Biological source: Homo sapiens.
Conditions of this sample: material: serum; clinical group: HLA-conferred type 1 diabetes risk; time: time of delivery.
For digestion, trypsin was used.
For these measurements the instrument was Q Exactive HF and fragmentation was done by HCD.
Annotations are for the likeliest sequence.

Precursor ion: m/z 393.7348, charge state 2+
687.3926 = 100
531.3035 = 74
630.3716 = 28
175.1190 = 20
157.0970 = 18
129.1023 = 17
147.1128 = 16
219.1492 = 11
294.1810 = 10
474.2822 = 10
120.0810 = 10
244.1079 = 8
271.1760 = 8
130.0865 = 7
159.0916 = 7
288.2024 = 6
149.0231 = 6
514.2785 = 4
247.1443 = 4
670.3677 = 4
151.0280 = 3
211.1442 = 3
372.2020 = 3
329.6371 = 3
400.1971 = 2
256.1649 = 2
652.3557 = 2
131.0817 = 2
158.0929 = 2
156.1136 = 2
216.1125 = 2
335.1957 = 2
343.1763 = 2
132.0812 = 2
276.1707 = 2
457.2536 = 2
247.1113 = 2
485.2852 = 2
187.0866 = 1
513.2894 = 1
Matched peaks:
- 687.3926: y6
- 531.3035: y4
- 630.3716: y5
- 175.1190: y1
- 157.0970: b2
- 129.1023: a2
- 474.2822: y3
- 244.1079: int GW
- 271.1760: y2-17
- 159.0916: immonium W
- 288.2024: y2
- 514.2785: y4-17
- 670.3677: y6-17
- 400.1971: int GVGW
- 256.1649: b3
- 158.0929: y1-17
- 216.1125: int GW-28
- 343.1763: int VGW
- 457.2536: y3-17
- 513.2894: y4-18
Candidate: VGVGWIR (0.99)
Mods: none
Molecular formula: C37H59N11O8
Monoisotopic mass: 785.4548 Da
Precursor neutral mass: 785.455 Da
Cleavage: one end was not made by the enzyme
Residues the ladder does not order: none